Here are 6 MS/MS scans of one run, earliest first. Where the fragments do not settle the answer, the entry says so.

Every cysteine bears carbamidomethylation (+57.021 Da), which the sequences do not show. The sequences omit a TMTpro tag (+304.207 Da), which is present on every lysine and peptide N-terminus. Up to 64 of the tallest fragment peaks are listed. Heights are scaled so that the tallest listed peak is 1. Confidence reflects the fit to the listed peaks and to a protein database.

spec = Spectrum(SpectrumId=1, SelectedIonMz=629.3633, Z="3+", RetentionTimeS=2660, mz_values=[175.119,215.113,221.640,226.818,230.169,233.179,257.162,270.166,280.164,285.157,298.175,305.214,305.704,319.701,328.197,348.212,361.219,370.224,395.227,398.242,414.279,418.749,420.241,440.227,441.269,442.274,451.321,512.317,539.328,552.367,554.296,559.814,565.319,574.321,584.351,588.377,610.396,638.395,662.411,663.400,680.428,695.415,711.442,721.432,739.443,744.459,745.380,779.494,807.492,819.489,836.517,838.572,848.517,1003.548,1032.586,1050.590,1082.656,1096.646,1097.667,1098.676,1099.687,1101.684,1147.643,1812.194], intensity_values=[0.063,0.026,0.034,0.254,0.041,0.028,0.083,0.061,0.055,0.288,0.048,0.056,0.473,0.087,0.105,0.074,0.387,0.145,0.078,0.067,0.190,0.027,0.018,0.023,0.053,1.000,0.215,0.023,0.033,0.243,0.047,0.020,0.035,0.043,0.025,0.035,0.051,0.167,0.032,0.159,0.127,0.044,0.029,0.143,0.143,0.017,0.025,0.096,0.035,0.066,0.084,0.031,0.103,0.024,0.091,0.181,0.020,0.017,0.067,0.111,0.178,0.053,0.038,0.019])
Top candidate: unknown

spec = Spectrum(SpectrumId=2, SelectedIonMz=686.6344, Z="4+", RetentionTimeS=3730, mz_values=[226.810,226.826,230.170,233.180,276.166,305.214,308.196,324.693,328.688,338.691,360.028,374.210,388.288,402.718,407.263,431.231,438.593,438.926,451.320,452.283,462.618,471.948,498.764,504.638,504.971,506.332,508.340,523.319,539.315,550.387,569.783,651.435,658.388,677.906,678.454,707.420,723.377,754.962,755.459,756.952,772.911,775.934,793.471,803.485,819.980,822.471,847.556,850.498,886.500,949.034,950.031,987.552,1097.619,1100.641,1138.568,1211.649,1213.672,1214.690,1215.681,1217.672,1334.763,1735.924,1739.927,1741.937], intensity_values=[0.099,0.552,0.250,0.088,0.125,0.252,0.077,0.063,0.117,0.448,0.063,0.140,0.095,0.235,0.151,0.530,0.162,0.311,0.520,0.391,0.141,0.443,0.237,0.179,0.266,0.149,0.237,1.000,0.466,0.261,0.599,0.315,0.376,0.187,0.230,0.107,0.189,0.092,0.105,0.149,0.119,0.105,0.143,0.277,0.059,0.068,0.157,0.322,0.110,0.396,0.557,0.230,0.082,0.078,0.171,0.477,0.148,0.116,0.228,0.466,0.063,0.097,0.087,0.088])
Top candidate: YAHAGGYNPPIVVIHGN[Deamidated]QVK (fairly high)
Modifications: deamidation on N17
Theoretical neutral mass: 2742.5103 Da
Share of listed intensity explained: 39%
Peak assignments: 305.214 is cleaved tag, 308.196 is int. PPI, 338.691 is b3++, 374.210 is b4++, 402.718 is b5++, 407.263 is int. PPIV, 431.231 is b6++, 451.320 is y1, 506.332 is int. PPIVV, 539.315 is b2, 550.387 is y2, 569.783 is b8++, 678.454 is y3, 723.377 is b11++, 754.962 is y11++, 755.459 is y11++ 13C, 772.911 is b12++, 793.471 is y4, 803.485 is y12++, 850.498 is y5, 987.552 is y6, 1100.641 is y7, 1138.568 is b8, 1739.927 is b14-NH3

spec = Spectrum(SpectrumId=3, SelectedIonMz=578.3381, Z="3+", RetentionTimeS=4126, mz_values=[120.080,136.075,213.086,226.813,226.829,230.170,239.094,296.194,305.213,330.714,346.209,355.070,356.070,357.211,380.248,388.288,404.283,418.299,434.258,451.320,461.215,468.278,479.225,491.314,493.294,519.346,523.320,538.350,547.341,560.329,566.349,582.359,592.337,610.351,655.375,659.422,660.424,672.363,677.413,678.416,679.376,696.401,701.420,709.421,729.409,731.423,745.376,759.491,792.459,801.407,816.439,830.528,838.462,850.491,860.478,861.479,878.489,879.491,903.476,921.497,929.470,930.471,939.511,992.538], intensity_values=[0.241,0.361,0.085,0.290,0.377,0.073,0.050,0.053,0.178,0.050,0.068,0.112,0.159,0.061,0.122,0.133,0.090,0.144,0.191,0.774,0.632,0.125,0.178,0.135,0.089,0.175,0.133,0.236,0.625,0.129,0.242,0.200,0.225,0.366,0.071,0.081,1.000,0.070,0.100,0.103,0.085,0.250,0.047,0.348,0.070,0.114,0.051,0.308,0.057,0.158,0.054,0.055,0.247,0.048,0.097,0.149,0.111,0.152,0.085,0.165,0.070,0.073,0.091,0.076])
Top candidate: ELIVASSYS[Formyl]K (low) or ELIVASS[Formyl]YSK (very low)
Localization is not certain.
Peak assignments for the leading candidate: 136.075 is immonium Y, 305.213 is cleaved tag, 434.258 is b1, 451.320 is y1, 519.346 is a2, 547.341 is b2, 566.349 is y2, 660.424 is b3, 729.409 is y3, 759.491 is b4, 816.439 is y4, 830.528 is b5, 903.476 is y5

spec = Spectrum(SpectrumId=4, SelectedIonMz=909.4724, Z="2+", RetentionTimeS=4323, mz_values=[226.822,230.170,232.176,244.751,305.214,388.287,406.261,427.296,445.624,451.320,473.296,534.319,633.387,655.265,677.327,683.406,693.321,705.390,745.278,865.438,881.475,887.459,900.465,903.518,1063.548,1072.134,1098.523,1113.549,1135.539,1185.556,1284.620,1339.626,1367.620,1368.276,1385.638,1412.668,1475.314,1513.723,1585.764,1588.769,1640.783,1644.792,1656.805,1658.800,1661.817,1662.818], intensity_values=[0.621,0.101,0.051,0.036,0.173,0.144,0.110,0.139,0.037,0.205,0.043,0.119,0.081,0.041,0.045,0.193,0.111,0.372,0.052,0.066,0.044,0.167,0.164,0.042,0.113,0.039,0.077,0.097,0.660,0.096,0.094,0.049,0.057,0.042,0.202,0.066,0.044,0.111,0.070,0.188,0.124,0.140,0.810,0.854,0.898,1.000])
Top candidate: TQVSMFDMTK with a sodium ion in place of a proton (+21.982 Da); the site is not settled (fairly high)
Protein's organism: Bdellovibrio bacteriovorus
Peak assignments: 305.214 is cleaved tag, 406.261 is b1, 451.320 is y1, 534.319 is b2, 633.387 is b3, 683.406 is y3, 900.465 is parent-H2O++, 1098.523 is y6, 1135.539 is b7, 1185.556 is y7, 1284.620 is y8, 1339.626 is a9, 1367.620 is b9, 1412.668 is y9

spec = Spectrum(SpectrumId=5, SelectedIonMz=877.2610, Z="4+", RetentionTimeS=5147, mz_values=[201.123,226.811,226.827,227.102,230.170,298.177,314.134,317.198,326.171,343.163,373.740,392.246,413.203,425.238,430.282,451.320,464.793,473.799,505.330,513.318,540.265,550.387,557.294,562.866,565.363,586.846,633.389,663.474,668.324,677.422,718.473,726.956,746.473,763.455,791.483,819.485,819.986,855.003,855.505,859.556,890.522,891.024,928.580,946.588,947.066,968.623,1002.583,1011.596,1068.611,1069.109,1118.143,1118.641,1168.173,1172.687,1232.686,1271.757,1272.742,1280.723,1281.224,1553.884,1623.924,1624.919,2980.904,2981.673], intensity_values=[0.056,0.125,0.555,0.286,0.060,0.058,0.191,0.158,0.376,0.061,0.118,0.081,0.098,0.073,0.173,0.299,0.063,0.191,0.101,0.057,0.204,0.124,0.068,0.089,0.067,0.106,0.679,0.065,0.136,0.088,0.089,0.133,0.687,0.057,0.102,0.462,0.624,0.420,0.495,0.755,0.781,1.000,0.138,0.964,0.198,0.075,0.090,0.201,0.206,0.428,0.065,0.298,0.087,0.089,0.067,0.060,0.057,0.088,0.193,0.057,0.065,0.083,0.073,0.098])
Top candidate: SIQILSPEVVDQIAAGEVVERPAHLVK (high)
Modifications: only the fixed ones
Theoretical neutral mass: 3505.0165 Da
Share of listed intensity explained: 77%
Protein's organism: Bdellovibrio bacteriovorus
Peak assignments: 201.123 is int. LS, 227.102 is int. PE, 298.177 is int. LSP, 314.134 is int. SPE, 326.171 is int. PEV, 343.163 is int. VDQ, 392.246 is b1, 413.203 is int. SPEV, 425.238 is int. PEVV, 451.320 is y1, 505.330 is b2, 540.265 is int. PEVVD, 550.387 is y2, 562.866 is y7++, 633.389 is b3, 663.474 is y3, 668.324 is int. PEVVDQ, 718.473 is a4, 746.473 is b4, 819.485 is y12++, 819.986 is y12++ 13C, 855.003 is y13++, 855.505 is y13++ 13C, 859.556 is b5, 890.522 is y14++, 891.024 is y14++ 13C, 928.580 is b6-H2O, 946.588 is b6, 947.066 is y15++, 968.623 is y6, 1002.583 is y16-NH3++, 1068.611 is y17++, 1069.109 is y17++ 13C, 1118.143 is y18++, 1172.687 is b8, 1271.757 is b9, 1280.723 is y21++, 1281.224 is y21++ 13C

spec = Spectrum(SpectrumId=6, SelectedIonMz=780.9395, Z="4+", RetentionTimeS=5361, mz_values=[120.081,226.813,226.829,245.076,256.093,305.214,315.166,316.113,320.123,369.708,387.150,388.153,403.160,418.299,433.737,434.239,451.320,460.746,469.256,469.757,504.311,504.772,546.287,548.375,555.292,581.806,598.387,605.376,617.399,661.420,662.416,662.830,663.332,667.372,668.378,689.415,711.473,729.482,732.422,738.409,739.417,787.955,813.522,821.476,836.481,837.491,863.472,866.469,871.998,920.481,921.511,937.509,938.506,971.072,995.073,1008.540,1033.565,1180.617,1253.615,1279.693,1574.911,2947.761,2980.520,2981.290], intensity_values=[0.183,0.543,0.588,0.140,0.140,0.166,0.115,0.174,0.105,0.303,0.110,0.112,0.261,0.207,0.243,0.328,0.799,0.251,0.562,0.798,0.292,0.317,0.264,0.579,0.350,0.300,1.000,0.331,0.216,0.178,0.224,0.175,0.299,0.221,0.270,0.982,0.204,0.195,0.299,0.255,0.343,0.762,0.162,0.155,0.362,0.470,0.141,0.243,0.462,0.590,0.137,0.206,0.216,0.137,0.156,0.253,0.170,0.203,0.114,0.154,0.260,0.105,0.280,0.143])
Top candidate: IDGVFGDTAVVTEW[Trp->Kynurenin]LKDNPK (fairly high)
Modifications: oxidation to kynurenine on W14
Theoretical neutral mass: 3119.7325 Da
Share of listed intensity explained: 29%
Peak assignments: 120.081 is immonium F, 305.214 is cleaved tag, 320.123 is int. FGD, 418.299 is b1, 451.320 is y1, 548.375 is y2, 605.376 is y5++, 661.420 is a4, 662.416 is y3, 689.415 is b4, 821.476 is y8++, 836.481 is b5, 863.472 is y18+++, 871.998 is y9++, 971.072 is y11++, 1008.540 is b7, 1180.617 is b9, 1279.693 is b10

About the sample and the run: Proteins were digested with trypsin. Data acquired on Orbitrap Fusion Lumos.